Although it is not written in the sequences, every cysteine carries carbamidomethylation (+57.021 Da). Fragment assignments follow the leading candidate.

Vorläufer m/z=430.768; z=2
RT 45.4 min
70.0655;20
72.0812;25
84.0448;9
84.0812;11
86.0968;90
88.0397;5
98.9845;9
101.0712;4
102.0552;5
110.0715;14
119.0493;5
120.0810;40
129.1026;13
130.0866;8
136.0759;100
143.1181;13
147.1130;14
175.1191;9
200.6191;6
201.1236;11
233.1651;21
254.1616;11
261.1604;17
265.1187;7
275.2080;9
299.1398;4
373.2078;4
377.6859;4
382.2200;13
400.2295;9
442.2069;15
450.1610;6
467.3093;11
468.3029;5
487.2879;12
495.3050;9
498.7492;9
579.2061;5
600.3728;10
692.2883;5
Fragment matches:
147.1130,y1+ +K
275.2080,y2+ +K
487.2879,y4+ +PD
600.3728,y5+ +L
261.1604,b2+ +FL
129.1026,y1-H2O+
130.0866,y1-NH3+
373.2078,y3-NH3+
233.1651,a2+
70.0655,immonium P
84.0812,immonium K-NH3
86.0968,immonium L/I
88.0397,immonium D
120.0810,immonium F
Proposed peptide: FLLPDKK (90%)
Formula: C42H69N9O10 | Calculated monoisotopic mass: 859.5167 Da | Matched intensity: 46% | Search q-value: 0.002 | Precursor neutral mass: 859.521 Da | Specificity: one end was not made by the enzyme

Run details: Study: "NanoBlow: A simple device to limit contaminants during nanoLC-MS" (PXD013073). The sample was obtained from Mus musculus. The sample: material: brain tryptic digest; dose: 100 ng peptide injected. Digestion protease: trypsin. Precursors were fragmented using HCD; instrument: Q Exactive.